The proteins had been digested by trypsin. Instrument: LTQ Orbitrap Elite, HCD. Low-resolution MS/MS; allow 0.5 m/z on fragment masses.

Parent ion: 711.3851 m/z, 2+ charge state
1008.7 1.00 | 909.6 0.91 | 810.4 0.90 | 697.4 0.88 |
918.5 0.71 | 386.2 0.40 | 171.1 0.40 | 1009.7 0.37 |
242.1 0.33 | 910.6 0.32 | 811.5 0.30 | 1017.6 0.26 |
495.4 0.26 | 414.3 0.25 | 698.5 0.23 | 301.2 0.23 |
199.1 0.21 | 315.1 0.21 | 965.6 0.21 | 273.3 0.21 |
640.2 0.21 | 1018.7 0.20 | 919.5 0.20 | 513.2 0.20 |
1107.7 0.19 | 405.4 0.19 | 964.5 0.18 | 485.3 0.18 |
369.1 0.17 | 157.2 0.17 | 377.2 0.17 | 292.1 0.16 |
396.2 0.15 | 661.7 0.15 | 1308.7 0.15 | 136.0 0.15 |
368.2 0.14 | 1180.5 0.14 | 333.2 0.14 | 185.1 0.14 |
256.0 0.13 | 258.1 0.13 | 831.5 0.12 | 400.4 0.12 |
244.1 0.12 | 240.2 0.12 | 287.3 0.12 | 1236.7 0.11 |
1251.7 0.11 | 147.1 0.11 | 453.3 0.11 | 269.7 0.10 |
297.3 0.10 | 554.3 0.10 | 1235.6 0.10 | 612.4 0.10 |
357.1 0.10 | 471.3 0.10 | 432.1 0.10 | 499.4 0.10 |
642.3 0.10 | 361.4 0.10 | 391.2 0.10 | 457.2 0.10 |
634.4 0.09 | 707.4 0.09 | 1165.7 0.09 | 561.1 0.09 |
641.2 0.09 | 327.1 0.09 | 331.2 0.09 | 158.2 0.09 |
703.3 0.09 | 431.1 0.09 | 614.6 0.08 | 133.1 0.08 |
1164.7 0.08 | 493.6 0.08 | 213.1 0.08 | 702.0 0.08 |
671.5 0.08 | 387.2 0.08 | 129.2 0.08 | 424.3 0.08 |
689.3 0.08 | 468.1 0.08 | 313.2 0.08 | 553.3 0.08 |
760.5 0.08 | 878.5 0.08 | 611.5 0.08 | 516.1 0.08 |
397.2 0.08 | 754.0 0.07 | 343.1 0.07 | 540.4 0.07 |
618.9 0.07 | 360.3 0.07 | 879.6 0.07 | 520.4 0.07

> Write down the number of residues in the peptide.
It has 15 residues.

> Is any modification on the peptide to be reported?
Nope.

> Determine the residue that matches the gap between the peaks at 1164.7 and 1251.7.
That is a gap of 87.0, so it matches serine (S) (residue mass 87.0).

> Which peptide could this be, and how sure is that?
* LGSGVVVLGSGYGEK	99%

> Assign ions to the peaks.
y1-H2O+ at 129.2 | imm(Y) at 136.0 | y1+ at 147.1 | b2+ at 171.1 | b3-H2O+ at 240.2 | b3+ at 258.1 | b4-H2O+ at 297.3 | b4+ at 315.1 | y3+ at 333.2 | a5+ at 386.2 | b5-H2O+ at 396.2 | b5+ at 414.3 | a6+ at 485.3 | b6-H2O+ at 495.4 | b6+ at 513.2 | y5+ at 553.3 | y11++ at 554.3 | b7+ at 612.4 | y6+ at 640.2 | y6+ isotope at 641.2 | y7+ at 697.4 | y7+ isotope at 698.5 | b8-H2O+ at 707.4 | y8+ at 810.4 | y8+ isotope at 811.5 | y9+ at 909.6 | y9+ isotope at 910.6 | y10+ at 1008.7 | y10+ isotope at 1009.7 | y11+ at 1107.7 | y12+ at 1164.7 | y13+ at 1251.7 | y14+ at 1308.7

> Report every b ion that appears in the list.
b2, b3, b4, b5, b6 and b7.

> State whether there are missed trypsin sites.
There are none.